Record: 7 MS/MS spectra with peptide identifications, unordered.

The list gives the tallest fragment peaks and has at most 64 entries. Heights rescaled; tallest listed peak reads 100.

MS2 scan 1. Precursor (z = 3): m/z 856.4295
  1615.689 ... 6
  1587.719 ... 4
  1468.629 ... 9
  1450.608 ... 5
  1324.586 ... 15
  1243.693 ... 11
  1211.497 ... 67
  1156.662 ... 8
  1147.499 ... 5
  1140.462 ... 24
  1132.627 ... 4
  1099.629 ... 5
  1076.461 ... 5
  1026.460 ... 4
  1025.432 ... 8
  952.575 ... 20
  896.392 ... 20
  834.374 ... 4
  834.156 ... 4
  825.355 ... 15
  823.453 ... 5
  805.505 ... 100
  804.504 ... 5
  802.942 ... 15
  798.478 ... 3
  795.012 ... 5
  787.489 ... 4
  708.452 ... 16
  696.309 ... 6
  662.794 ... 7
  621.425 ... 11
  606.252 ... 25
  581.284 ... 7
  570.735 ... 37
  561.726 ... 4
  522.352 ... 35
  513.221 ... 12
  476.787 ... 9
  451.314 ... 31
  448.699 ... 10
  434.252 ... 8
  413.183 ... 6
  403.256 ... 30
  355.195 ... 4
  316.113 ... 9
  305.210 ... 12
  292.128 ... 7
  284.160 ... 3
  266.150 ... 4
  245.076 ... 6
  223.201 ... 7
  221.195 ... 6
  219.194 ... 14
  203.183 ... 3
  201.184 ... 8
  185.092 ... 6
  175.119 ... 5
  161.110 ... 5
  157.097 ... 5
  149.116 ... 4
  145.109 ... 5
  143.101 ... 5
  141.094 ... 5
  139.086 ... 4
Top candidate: [iTRAQ8plex]-EM[Oxidation]DEAEDAISGFFPSVAK[iTRAQ8plex]
Chance of being right: 0.99
Alternative assignments: n/a
Marked peaks:
  1615.689 ... 6 = b12
  1587.719 ... 4 = unknown
  1468.629 ... 9 = b11
  1450.608 ... 5 = b11-H2O
  1324.586 ... 15 = b9
  1243.693 ... 11 = y9
  1211.497 ... 67 = b8
  1156.662 ... 8 = y8
  1147.499 ... 5 = b8-CH4SO
  1140.462 ... 24 = b7
  1132.627 ... 4 = unknown
  1099.629 ... 5 = y7
  1076.461 ... 5 = b7-CH4SO
  1026.460 ... 4 = unknown
  1025.432 ... 8 = b6
  952.575 ... 20 = y6
  896.392 ... 20 = b5
  834.374 ... 4 = unknown
  834.156 ... 4 = unknown
  825.355 ... 15 = b4
  823.453 ... 5 = unknown
  805.505 ... 100 = y5
  804.504 ... 5 = unknown
  802.942 ... 15 = unknown
  798.478 ... 3 = unknown
  795.012 ... 5 = unknown
  787.489 ... 4 = y5-H2O
  708.452 ... 16 = y4
  696.309 ... 6 = b3
  662.794 ... 7 = unknown
  621.425 ... 11 = y3
  606.252 ... 25 = unknown
  581.284 ... 7 = b2
  570.735 ... 37 = unknown
  561.726 ... 4 = unknown
  522.352 ... 35 = y2
  513.221 ... 12 = unknown
  476.787 ... 9 = y6^2
  451.314 ... 31 = y1
  448.699 ... 10 = unknown
  434.252 ... 8 = b1
  413.183 ... 6 = unknown
  403.256 ... 30 = y5^2
  355.195 ... 4 = internal PSVA
  316.113 ... 9 = internal DEA
  305.210 ... 12 = whole tag
  292.128 ... 7 = internal SGF
  284.160 ... 3 = internal PSV
  266.150 ... 4 = internal PSV-H2O
  245.076 ... 6 = internal DE
  223.201 ... 7 = unknown
  221.195 ... 6 = unknown
  219.194 ... 14 = unknown
  203.183 ... 3 = unknown
  201.184 ... 8 = unknown
  185.092 ... 6 = internal PS
  175.119 ... 5 = unknown
  161.110 ... 5 = unknown
  157.097 ... 5 = internal PS-CO
  149.116 ... 4 = unknown
  145.109 ... 5 = unknown
  143.101 ... 5 = unknown
  141.094 ... 5 = unknown
  139.086 ... 4 = unknown

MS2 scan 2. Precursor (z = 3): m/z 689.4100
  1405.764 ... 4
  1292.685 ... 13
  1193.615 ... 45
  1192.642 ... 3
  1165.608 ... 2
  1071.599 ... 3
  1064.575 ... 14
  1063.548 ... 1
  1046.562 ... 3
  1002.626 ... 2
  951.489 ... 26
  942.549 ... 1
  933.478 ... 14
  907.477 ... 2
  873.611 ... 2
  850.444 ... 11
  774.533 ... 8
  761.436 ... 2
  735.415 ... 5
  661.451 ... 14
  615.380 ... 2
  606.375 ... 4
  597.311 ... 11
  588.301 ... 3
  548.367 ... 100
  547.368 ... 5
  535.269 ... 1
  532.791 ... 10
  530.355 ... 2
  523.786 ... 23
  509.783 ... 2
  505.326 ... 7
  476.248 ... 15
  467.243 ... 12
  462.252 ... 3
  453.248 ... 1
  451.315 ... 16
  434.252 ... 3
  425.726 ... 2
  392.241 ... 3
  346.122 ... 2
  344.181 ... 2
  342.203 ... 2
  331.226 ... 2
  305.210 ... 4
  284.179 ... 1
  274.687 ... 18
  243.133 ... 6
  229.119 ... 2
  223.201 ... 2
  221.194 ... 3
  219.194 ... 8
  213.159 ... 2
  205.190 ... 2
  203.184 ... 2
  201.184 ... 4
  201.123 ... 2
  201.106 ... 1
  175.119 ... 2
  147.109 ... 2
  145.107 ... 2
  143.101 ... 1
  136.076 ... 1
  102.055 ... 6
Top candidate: [iTRAQ8plex]-SITEDTLEVLLPK[iTRAQ8plex]
Chance of being right: 0.99
Alternative assignments: n/a
Marked peaks:
  1405.764 ... 4 = b10
  1292.685 ... 13 = b9
  1193.615 ... 45 = b8
  1192.642 ... 3 = unknown
  1165.608 ... 2 = unknown
  1071.599 ... 3 = unknown
  1064.575 ... 14 = b7
  1063.548 ... 1 = unknown
  1046.562 ... 3 = b7-H2O
  1002.626 ... 2 = unknown
  951.489 ... 26 = b6
  942.549 ... 1 = unknown
  933.478 ... 14 = b6-H2O
  907.477 ... 2 = unknown
  873.611 ... 2 = y5
  850.444 ... 11 = b5
  774.533 ... 8 = y4
  761.436 ... 2 = unknown
  735.415 ... 5 = b4
  661.451 ... 14 = y3
  615.380 ... 2 = unknown
  606.375 ... 4 = b3
  597.311 ... 11 = unknown
  588.301 ... 3 = unknown
  548.367 ... 100 = y2
  547.368 ... 5 = unknown
  535.269 ... 1 = unknown
  532.791 ... 10 = unknown
  530.355 ... 2 = y2-H2O
  523.786 ... 23 = unknown
  509.783 ... 2 = unknown
  505.326 ... 7 = b2
  476.248 ... 15 = unknown
  467.243 ... 12 = unknown
  462.252 ... 3 = unknown
  453.248 ... 1 = unknown
  451.315 ... 16 = y1
  434.252 ... 3 = unknown
  425.726 ... 2 = unknown
  392.241 ... 3 = b1
  346.122 ... 2 = internal TED
  344.181 ... 2 = internal ITE
  342.203 ... 2 = internal LEV
  331.226 ... 2 = y3^2
  305.210 ... 4 = whole tag
  284.179 ... 1 = unknown
  274.687 ... 18 = y2^2
  243.133 ... 6 = internal LE
  229.119 ... 2 = internal EV
  223.201 ... 2 = unknown
  221.194 ... 3 = unknown
  219.194 ... 8 = unknown
  213.159 ... 2 = internal VL
  205.190 ... 2 = unknown
  203.184 ... 2 = unknown
  201.184 ... 4 = unknown
  201.123 ... 2 = internal EV-CO
  201.106 ... 1 = unknown
  175.119 ... 2 = unknown
  147.109 ... 2 = unknown
  145.107 ... 2 = unknown
  143.101 ... 1 = unknown
  136.076 ... 1 = unknown
  102.055 ... 6 = imm E

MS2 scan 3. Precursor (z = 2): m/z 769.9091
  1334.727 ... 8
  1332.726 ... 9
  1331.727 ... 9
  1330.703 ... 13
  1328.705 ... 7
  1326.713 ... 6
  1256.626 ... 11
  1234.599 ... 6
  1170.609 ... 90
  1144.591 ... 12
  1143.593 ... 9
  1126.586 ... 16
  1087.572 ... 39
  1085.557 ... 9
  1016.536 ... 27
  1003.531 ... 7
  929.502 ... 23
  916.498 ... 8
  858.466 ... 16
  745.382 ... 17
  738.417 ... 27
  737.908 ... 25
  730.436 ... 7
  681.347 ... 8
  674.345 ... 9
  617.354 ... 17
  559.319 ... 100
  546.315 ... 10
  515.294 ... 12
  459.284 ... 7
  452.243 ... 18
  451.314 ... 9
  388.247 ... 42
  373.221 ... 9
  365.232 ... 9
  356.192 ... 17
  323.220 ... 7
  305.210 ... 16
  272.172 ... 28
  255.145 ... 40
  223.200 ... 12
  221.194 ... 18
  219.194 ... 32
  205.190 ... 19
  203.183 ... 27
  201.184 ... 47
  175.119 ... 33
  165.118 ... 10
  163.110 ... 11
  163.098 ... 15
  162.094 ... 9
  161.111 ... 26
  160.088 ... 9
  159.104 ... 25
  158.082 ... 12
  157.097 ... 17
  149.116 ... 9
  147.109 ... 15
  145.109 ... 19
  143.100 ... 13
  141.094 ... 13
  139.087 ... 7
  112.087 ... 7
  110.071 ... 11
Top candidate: [iTRAQ8plex]-M[Oxidation]ASAIADSVTPR
Chance of being right: 0.99
Alternative assignments: n/a
Marked peaks:
  1334.727 ... 8 = unknown
  1332.726 ... 9 = unknown
  1331.727 ... 9 = unknown
  1330.703 ... 13 = unknown
  1328.705 ... 7 = unknown
  1326.713 ... 6 = unknown
  1256.626 ... 11 = unknown
  1234.599 ... 6 = unknown
  1170.609 ... 90 = unknown
  1144.591 ... 12 = unknown
  1143.593 ... 9 = unknown
  1126.586 ... 16 = unknown
  1087.572 ... 39 = y11
  1085.557 ... 9 = unknown
  1016.536 ... 27 = y10
  1003.531 ... 7 = b8-CH4SO
  929.502 ... 23 = y9
  916.498 ... 8 = b7-CH4SO
  858.466 ... 16 = y8
  745.382 ... 17 = y7
  738.417 ... 27 = unknown
  737.908 ... 25 = p-CH4SO^2
  730.436 ... 7 = b5-CH4SO
  681.347 ... 8 = b4
  674.345 ... 9 = y6
  617.354 ... 17 = b4-CH4SO
  559.319 ... 100 = y5
  546.315 ... 10 = b3-CH4SO
  515.294 ... 12 = unknown
  459.284 ... 7 = b2-CH4SO
  452.243 ... 18 = b1
  451.314 ... 9 = unknown
  388.247 ... 42 = unknown
  373.221 ... 9 = y3
  365.232 ... 9 = unknown
  356.192 ... 17 = y3-NH3
  323.220 ... 7 = unknown
  305.210 ... 16 = whole tag
  272.172 ... 28 = y2
  255.145 ... 40 = y2-NH3
  223.200 ... 12 = unknown
  221.194 ... 18 = unknown
  219.194 ... 32 = unknown
  205.190 ... 19 = unknown
  203.183 ... 27 = unknown
  201.184 ... 47 = unknown
  175.119 ... 33 = y1
  165.118 ... 10 = unknown
  163.110 ... 11 = unknown
  163.098 ... 15 = unknown
  162.094 ... 9 = unknown
  161.111 ... 26 = unknown
  160.088 ... 9 = unknown
  159.104 ... 25 = unknown
  158.082 ... 12 = unknown
  157.097 ... 17 = unknown
  149.116 ... 9 = unknown
  147.109 ... 15 = unknown
  145.109 ... 19 = unknown
  143.100 ... 13 = unknown
  141.094 ... 13 = unknown
  139.087 ... 7 = unknown
  112.087 ... 7 = imm R-NH3
  110.071 ... 11 = unknown

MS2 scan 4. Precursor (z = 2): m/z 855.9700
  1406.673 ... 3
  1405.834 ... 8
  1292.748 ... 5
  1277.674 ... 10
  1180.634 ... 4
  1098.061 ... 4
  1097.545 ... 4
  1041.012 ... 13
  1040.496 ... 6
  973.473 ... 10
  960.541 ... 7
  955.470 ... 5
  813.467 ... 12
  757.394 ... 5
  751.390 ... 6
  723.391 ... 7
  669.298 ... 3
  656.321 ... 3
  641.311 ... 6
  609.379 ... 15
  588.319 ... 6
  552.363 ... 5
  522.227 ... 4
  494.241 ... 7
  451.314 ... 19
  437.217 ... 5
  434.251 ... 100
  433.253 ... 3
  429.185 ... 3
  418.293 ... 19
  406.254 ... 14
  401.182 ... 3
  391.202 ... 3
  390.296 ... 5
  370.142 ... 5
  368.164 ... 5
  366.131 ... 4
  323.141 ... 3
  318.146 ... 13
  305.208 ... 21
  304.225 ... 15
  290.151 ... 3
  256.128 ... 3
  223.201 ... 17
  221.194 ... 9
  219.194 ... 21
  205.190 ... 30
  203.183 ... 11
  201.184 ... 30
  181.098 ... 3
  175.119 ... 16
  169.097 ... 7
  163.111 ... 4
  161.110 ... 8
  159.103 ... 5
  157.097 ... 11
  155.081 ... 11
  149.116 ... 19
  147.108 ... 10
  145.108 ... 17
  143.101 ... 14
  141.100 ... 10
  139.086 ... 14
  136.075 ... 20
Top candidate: [iTRAQ8plex]-EPGYFGFGTK[iTRAQ8plex]
Chance of being right: 0.99
Alternative assignments: n/a
Marked peaks:
  1406.673 ... 3 = unknown
  1405.834 ... 8 = unknown
  1292.748 ... 5 = unknown
  1277.674 ... 10 = y9
  1180.634 ... 4 = y8
  1098.061 ... 4 = unknown
  1097.545 ... 4 = unknown
  1041.012 ... 13 = unknown
  1040.496 ... 6 = unknown
  973.473 ... 10 = unknown
  960.541 ... 7 = y6
  955.470 ... 5 = b6
  813.467 ... 12 = y5
  757.394 ... 5 = unknown
  751.390 ... 6 = b4
  723.391 ... 7 = a4
  669.298 ... 3 = internal PGYFGF
  656.321 ... 3 = unknown
  641.311 ... 6 = unknown
  609.379 ... 15 = y3
  588.319 ... 6 = b3
  552.363 ... 5 = y2
  522.227 ... 4 = internal PGYFG
  494.241 ... 7 = unknown
  451.314 ... 19 = y1
  437.217 ... 5 = unknown
  434.251 ... 100 = b1
  433.253 ... 3 = unknown
  429.185 ... 3 = unknown
  418.293 ... 19 = unknown
  406.254 ... 14 = a1
  401.182 ... 3 = unknown
  391.202 ... 3 = unknown
  390.296 ... 5 = unknown
  370.142 ... 5 = unknown
  368.164 ... 5 = unknown
  366.131 ... 4 = unknown
  323.141 ... 3 = unknown
  318.146 ... 13 = unknown
  305.208 ... 21 = whole tag
  304.225 ... 15 = unknown
  290.151 ... 3 = unknown
  256.128 ... 3 = unknown
  223.201 ... 17 = unknown
  221.194 ... 9 = unknown
  219.194 ... 21 = unknown
  205.190 ... 30 = unknown
  203.183 ... 11 = unknown
  201.184 ... 30 = unknown
  181.098 ... 3 = unknown
  175.119 ... 16 = unknown
  169.097 ... 7 = unknown
  163.111 ... 4 = unknown
  161.110 ... 8 = unknown
  159.103 ... 5 = unknown
  157.097 ... 11 = unknown
  155.081 ... 11 = unknown
  149.116 ... 19 = unknown
  147.108 ... 10 = unknown
  145.108 ... 17 = unknown
  143.101 ... 14 = unknown
  141.100 ... 10 = unknown
  139.086 ... 14 = unknown
  136.075 ... 20 = imm Y

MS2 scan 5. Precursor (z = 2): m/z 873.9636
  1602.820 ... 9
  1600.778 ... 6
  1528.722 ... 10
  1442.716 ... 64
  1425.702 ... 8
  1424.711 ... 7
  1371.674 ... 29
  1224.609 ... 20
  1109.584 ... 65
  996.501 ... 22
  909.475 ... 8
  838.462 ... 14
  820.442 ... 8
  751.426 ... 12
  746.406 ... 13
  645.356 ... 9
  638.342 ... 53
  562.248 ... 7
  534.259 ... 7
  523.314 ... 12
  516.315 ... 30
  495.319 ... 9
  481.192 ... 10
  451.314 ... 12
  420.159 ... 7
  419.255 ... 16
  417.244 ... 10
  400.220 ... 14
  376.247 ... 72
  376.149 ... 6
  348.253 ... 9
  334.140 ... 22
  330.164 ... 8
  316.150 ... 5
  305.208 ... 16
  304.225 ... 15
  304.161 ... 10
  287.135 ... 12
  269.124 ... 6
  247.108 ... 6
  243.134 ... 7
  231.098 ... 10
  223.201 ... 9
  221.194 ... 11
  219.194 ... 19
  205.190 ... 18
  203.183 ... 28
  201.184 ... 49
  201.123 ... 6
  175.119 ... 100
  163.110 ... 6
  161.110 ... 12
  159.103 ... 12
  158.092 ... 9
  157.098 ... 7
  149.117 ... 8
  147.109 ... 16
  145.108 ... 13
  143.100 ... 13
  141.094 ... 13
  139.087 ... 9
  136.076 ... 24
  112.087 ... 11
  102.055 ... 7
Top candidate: [iTRAQ8plex]-AFDLSYTEVLER
Chance of being right: 0.99
Alternative assignments: n/a
Marked peaks:
  1602.820 ... 9 = unknown
  1600.778 ... 6 = unknown
  1528.722 ... 10 = unknown
  1442.716 ... 64 = unknown
  1425.702 ... 8 = unknown
  1424.711 ... 7 = unknown
  1371.674 ... 29 = y11
  1224.609 ... 20 = y10
  1109.584 ... 65 = y9
  996.501 ... 22 = y8
  909.475 ... 8 = y7
  838.462 ... 14 = b5
  820.442 ... 8 = b5-H2O
  751.426 ... 12 = b4
  746.406 ... 13 = y6
  645.356 ... 9 = y5
  638.342 ... 53 = b3
  562.248 ... 7 = unknown
  534.259 ... 7 = unknown
  523.314 ... 12 = b2
  516.315 ... 30 = y4
  495.319 ... 9 = a2
  481.192 ... 10 = internal SYTE
  451.314 ... 12 = unknown
  420.159 ... 7 = unknown
  419.255 ... 16 = unknown
  417.244 ... 10 = y3
  400.220 ... 14 = y3-NH3
  376.247 ... 72 = b1
  376.149 ... 6 = unknown
  348.253 ... 9 = a1
  334.140 ... 22 = unknown
  330.164 ... 8 = internal TEV
  316.150 ... 5 = internal DLS
  305.208 ... 16 = unknown
  304.225 ... 15 = unknown
  304.161 ... 10 = y2
  287.135 ... 12 = y2-NH3
  269.124 ... 6 = unknown
  247.108 ... 6 = unknown
  243.134 ... 7 = internal LE
  231.098 ... 10 = internal TE
  223.201 ... 9 = unknown
  221.194 ... 11 = unknown
  219.194 ... 19 = unknown
  205.190 ... 18 = unknown
  203.183 ... 28 = unknown
  201.184 ... 49 = unknown
  201.123 ... 6 = internal LS
  175.119 ... 100 = y1
  163.110 ... 6 = unknown
  161.110 ... 12 = unknown
  159.103 ... 12 = unknown
  158.092 ... 9 = y1-NH3
  157.098 ... 7 = unknown
  149.117 ... 8 = unknown
  147.109 ... 16 = unknown
  145.108 ... 13 = unknown
  143.100 ... 13 = unknown
  141.094 ... 13 = unknown
  139.087 ... 9 = unknown
  136.076 ... 24 = imm Y
  112.087 ... 11 = imm R-NH3
  102.055 ... 7 = imm E

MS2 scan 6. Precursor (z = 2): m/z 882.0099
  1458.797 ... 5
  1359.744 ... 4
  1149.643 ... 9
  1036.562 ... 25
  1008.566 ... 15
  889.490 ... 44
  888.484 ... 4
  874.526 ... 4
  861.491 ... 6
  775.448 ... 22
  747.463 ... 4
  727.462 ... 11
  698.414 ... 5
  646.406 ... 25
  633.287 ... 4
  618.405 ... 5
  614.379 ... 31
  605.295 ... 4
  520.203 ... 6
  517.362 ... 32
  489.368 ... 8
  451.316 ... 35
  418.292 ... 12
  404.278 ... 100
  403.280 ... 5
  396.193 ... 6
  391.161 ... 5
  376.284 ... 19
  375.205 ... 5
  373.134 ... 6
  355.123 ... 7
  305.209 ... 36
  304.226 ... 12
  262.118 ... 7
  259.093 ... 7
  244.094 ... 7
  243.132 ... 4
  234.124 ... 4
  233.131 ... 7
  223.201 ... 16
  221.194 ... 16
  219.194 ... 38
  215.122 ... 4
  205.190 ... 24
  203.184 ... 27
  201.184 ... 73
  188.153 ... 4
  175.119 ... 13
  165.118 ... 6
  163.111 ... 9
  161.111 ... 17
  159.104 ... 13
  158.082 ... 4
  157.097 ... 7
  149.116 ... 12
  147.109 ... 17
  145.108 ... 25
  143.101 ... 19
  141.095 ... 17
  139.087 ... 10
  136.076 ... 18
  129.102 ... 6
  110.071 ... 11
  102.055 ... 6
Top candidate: [iTRAQ8plex]-VLEENFIYK[iTRAQ8plex]
Chance of being right: 0.99
Alternative assignments: n/a
Marked peaks:
  1458.797 ... 5 = unknown
  1359.744 ... 4 = y8
  1149.643 ... 9 = b7
  1036.562 ... 25 = b6
  1008.566 ... 15 = a6
  889.490 ... 44 = b5
  888.484 ... 4 = unknown
  874.526 ... 4 = y4
  861.491 ... 6 = a5
  775.448 ... 22 = b4
  747.463 ... 4 = unknown
  727.462 ... 11 = y3
  698.414 ... 5 = unknown
  646.406 ... 25 = b3
  633.287 ... 4 = unknown
  618.405 ... 5 = a3
  614.379 ... 31 = y2
  605.295 ... 4 = unknown
  520.203 ... 6 = internal EENF
  517.362 ... 32 = b2
  489.368 ... 8 = a2
  451.316 ... 35 = y1
  418.292 ... 12 = unknown
  404.278 ... 100 = b1
  403.280 ... 5 = unknown
  396.193 ... 6 = unknown
  391.161 ... 5 = internal ENF
  376.284 ... 19 = a1
  375.205 ... 5 = unknown
  373.134 ... 6 = internal EEN
  355.123 ... 7 = internal EEN-H2O
  305.209 ... 36 = whole tag
  304.226 ... 12 = unknown
  262.118 ... 7 = internal NF
  259.093 ... 7 = internal EE
  244.094 ... 7 = internal EN
  243.132 ... 4 = internal LE
  234.124 ... 4 = internal NF-CO
  233.131 ... 7 = unknown
  223.201 ... 16 = unknown
  221.194 ... 16 = unknown
  219.194 ... 38 = unknown
  215.122 ... 4 = unknown
  205.190 ... 24 = unknown
  203.184 ... 27 = unknown
  201.184 ... 73 = unknown
  188.153 ... 4 = unknown
  175.119 ... 13 = unknown
  165.118 ... 6 = unknown
  163.111 ... 9 = unknown
  161.111 ... 17 = unknown
  159.104 ... 13 = unknown
  158.082 ... 4 = unknown
  157.097 ... 7 = unknown
  149.116 ... 12 = unknown
  147.109 ... 17 = unknown
  145.108 ... 25 = unknown
  143.101 ... 19 = unknown
  141.095 ... 17 = unknown
  139.087 ... 10 = unknown
  136.076 ... 18 = imm Y
  129.102 ... 6 = unknown
  110.071 ... 11 = unknown
  102.055 ... 6 = imm E

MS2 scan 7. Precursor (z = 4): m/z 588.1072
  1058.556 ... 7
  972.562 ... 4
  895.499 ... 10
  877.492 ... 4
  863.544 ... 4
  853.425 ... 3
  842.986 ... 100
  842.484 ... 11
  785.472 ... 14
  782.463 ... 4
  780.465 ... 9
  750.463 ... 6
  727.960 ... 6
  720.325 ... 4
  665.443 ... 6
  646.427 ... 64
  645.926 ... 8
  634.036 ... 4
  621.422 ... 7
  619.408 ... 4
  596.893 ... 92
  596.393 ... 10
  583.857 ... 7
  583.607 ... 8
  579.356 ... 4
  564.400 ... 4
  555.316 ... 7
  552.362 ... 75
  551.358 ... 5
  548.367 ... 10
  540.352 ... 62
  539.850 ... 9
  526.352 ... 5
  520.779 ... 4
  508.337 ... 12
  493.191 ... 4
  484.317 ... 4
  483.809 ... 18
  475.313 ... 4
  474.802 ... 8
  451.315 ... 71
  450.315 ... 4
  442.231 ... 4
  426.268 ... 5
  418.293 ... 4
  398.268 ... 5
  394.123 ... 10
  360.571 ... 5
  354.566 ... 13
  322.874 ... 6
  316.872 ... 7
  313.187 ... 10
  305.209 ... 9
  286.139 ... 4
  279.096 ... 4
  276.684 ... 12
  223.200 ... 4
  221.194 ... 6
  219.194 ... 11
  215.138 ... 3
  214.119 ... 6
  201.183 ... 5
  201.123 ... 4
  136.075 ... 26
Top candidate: [iTRAQ8plex]-GK[iTRAQ8plex]ATLIVYDDLTK[iTRAQ8plex]
Chance of being right: 0.99
Alternative assignments: n/a
Marked peaks:
  1058.556 ... 7 = y6
  972.562 ... 4 = unknown
  895.499 ... 10 = y5
  877.492 ... 4 = y5-H2O
  863.544 ... 4 = unknown
  853.425 ... 3 = unknown
  842.986 ... 100 = b10^2
  842.484 ... 11 = unknown
  785.472 ... 14 = b9^2
  782.463 ... 4 = unknown
  780.465 ... 9 = y4
  750.463 ... 6 = unknown
  727.960 ... 6 = b8^2
  720.325 ... 4 = unknown
  665.443 ... 6 = y3
  646.427 ... 64 = b7^2
  645.926 ... 8 = unknown
  634.036 ... 4 = unknown
  621.422 ... 7 = unknown
  619.408 ... 4 = unknown
  596.893 ... 92 = b6^2
  596.393 ... 10 = unknown
  583.857 ... 7 = p-H2O^4 iso1
  583.607 ... 8 = p-H2O^4
  579.356 ... 4 = unknown
  564.400 ... 4 = unknown
  555.316 ... 7 = unknown
  552.362 ... 75 = y2
  551.358 ... 5 = unknown
  548.367 ... 10 = unknown
  540.352 ... 62 = b5^2
  539.850 ... 9 = unknown
  526.352 ... 5 = unknown
  520.779 ... 4 = y6-H2O^2
  508.337 ... 12 = unknown
  493.191 ... 4 = internal VYDD
  484.317 ... 4 = unknown
  483.809 ... 18 = b4^2
  475.313 ... 4 = unknown
  474.802 ... 8 = b4-H2O^2
  451.315 ... 71 = y1
  450.315 ... 4 = unknown
  442.231 ... 4 = unknown
  426.268 ... 5 = unknown
  418.293 ... 4 = unknown
  398.268 ... 5 = unknown
  394.123 ... 10 = internal YDD
  360.571 ... 5 = unknown
  354.566 ... 13 = unknown
  322.874 ... 6 = unknown
  316.872 ... 7 = unknown
  313.187 ... 10 = unknown
  305.209 ... 9 = whole tag
  286.139 ... 4 = unknown
  279.096 ... 4 = internal YD
  276.684 ... 12 = y2^2
  223.200 ... 4 = unknown
  221.194 ... 6 = unknown
  219.194 ... 11 = unknown
  215.138 ... 3 = internal TL
  214.119 ... 6 = unknown
  201.183 ... 5 = unknown
  201.123 ... 4 = unknown
  136.075 ... 26 = imm Y

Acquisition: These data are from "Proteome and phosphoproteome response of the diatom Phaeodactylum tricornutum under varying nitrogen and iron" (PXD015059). Taxon: Phaeodactylum tricornutum. Proteins were proteolysed with trypsin. Mass spectrometer: LTQ Orbitrap Velos.